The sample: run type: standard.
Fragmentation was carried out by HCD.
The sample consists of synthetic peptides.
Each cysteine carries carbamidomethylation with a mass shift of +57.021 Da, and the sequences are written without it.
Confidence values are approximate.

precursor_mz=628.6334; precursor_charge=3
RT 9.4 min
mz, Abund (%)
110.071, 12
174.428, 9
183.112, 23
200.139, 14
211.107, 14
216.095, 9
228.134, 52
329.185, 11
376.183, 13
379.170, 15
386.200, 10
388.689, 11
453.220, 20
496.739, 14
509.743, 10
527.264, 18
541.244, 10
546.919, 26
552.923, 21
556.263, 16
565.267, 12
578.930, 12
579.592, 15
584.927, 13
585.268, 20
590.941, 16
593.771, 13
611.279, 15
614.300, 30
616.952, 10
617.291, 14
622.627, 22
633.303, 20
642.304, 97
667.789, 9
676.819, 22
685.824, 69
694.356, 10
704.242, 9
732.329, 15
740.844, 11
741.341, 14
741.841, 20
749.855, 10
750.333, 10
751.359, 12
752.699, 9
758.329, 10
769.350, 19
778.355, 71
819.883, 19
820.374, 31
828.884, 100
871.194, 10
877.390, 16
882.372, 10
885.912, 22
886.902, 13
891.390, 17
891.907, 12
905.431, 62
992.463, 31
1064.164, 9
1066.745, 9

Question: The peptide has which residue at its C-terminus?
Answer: R = arginine.

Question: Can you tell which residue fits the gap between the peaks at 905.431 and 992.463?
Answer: The peaks are 87.032 apart, matching serine (S) with residue mass 87.032.

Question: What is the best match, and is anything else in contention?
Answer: LNTGQSPGHSPGHSTGHGR, probability 0.99

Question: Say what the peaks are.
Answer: 527.264 (y5) | 614.300 (y6) | 751.359 (y7) | 376.183 (y7^2) | 905.431 (y9) | 453.220 (y9^2) | 992.463 (y10) | 496.739 (y10^2) | 565.267 (y11^2) | 593.771 (y12^2) | 642.304 (y13^2) | 685.824 (y14^2) | 749.855 (y15^2) | 778.355 (y16^2) | 828.884 (y17^2) | 552.923 (y17^3) | 885.912 (y18^2) | 590.941 (y18^3) | 228.134 (b2) | 329.185 (b3) | 386.200 (b4) | 556.263 (y11-H2O^2) | 585.268 (y12-NH3^2) | 633.303 (y13-H2O^2) | 676.819 (y14-H2O^2) | 740.844 (y15-H2O^2) | 741.341 (y15-NH3^2) | 769.350 (y16-H2O^2) | 819.883 (y17-H2O^2) | 820.374 (y17-NH3^2) | 877.390 (y18-NH3^2) | 211.107 (b2-NH3) | 200.139 (a2) | 622.627 (prec-H2O^3) | 379.170 (internal SPGH) | 110.071 (immonium H) | 741.841 (y15-NH3^2 13C)